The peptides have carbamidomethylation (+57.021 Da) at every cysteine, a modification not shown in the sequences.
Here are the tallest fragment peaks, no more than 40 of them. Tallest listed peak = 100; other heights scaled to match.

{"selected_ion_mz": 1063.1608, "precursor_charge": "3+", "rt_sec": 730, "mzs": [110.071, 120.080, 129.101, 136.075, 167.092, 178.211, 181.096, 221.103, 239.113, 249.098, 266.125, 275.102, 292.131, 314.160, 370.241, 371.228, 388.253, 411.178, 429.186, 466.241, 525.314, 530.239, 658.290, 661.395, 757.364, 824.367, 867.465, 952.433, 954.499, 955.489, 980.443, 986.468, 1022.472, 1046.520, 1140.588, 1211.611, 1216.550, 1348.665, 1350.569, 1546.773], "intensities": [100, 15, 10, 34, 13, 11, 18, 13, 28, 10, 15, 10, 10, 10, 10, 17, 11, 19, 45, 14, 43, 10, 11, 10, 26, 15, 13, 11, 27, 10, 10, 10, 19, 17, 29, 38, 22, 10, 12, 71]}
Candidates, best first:
  YQHTGAVLDCAFYDPTHAWSGGLDHQLK (prob. 0.99)
Theoretical neutral mass: 3186.4618 Da | Precursor mass error: -0.4 ppm | Matched intensity: 78% | Cleavages seen: 14 of 27 | Precursor neutral mass: 3186.461 Da | Stretches of unproven order: Y1-Q2, G5-A6, L8-A11, F12-D14, P15-T16, G21-D24, Q26-K28
Ion assignments:
* 110.071 = imm. H
* 1546.773 = y14+
* 429.186 = b3+
* 525.314 = y4+
* 1211.611 = y11+
* 136.075 = imm. Y
* 1140.588 = y10+
* 239.113 = internal HT
* 954.499 = y9+
* 757.364 = b7+
* 1216.550 = b11+
* 411.178 = b3-H2O+
* 371.228 = y3-NH3+
* 120.080 = imm. F
* 266.125 = internal QH
* 867.465 = y8+
* 221.103 = internal HT-H2O
* 388.253 = y3+
* 658.290 = b6+
* 370.241 = y3-H2O+
* 1348.665 = y12+
* 129.101 = y1-H2O+
* 530.239 = b4+
* 275.102 = b2-NH3+
* 292.131 = b2+
* 986.468 = y17++

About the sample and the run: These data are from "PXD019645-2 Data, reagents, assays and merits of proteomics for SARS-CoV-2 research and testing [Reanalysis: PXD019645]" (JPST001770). Peptides were generated by digestion with trypsin. Data were collected on Orbitrap Fusion Lumos.